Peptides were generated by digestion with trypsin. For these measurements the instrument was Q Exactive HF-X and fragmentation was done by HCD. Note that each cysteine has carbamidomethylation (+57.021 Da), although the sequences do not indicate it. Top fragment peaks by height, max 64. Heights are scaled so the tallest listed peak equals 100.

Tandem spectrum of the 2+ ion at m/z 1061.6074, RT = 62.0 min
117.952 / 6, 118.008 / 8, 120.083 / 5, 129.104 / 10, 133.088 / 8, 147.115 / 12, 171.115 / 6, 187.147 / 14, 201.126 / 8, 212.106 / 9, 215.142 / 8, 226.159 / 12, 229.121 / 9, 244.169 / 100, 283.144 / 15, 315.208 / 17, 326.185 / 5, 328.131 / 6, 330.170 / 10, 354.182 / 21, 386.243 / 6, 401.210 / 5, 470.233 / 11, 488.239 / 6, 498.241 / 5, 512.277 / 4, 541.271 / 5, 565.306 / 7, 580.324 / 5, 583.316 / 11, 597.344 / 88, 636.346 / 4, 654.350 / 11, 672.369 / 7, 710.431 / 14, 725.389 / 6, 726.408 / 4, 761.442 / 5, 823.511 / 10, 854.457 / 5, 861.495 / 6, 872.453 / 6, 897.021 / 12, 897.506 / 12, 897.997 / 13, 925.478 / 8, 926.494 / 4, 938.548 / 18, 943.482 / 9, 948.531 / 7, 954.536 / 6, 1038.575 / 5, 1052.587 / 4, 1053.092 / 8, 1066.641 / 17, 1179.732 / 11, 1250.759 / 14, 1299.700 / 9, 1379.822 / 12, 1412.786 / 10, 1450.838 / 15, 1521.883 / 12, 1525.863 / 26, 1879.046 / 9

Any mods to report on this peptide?
No, nothing to report.

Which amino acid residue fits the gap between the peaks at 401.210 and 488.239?
gap=87.029; residue=serine (S); residue mass=87.032

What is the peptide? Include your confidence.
{"TIDASLAAEALKDIIPNAAPK": "near certain"}

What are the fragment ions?
129.10 (y1-18); 147.12 (y1); 187.15 (a2); 201.13 (internal SL); 212.11 (internal PN); 215.14 (b2); 226.16 (y2-18); 229.12 (internal ID); 244.17 (y2); 283.14 (internal PNA); 315.21 (y3); 330.17 (b3); 354.18 (internal PNAA); 386.24 (y4); 401.21 (b4); 470.23 (b5-18); 488.24 (b5); 580.32 (y6-17); 583.32 (b6-18); 597.34 (y6); 654.35 (b7-18); 672.37 (b7); 710.43 (y7); 725.39 (b8-18); 761.44 (y15^2); 823.51 (y8); 861.50 (y17^2); 872.45 (b9); 897.02 (y18^2); 925.48 (b10-18); 938.55 (y9); 943.48 (b10); 954.54 (y19^2); 1038.58 (b11-18); 1052.59 (parent-18^2); 1053.09 (parent-17^2); 1066.64 (y10); 1179.73 (y11); 1250.76 (y12); 1299.70 (b13); 1379.82 (y13); 1412.79 (b14); 1450.84 (y14); 1521.88 (y15); 1525.86 (b15); 1879.05 (b19)

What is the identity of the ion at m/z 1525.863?
m/z 1525.863 = b15; the first 15 residues (TIDASLAAEALKDII), charge 1+.

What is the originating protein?
Chromosomal replication initiator protein DnaA (dnaA, A0A1D2KLJ2, Brochothrix thermosphacta), residues 332 to 352.

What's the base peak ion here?
m/z 244.169 is labelled y2, which refers to the last 2 residues (PK), charge 1+.

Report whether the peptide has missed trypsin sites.
1; cleavage was missed after K12.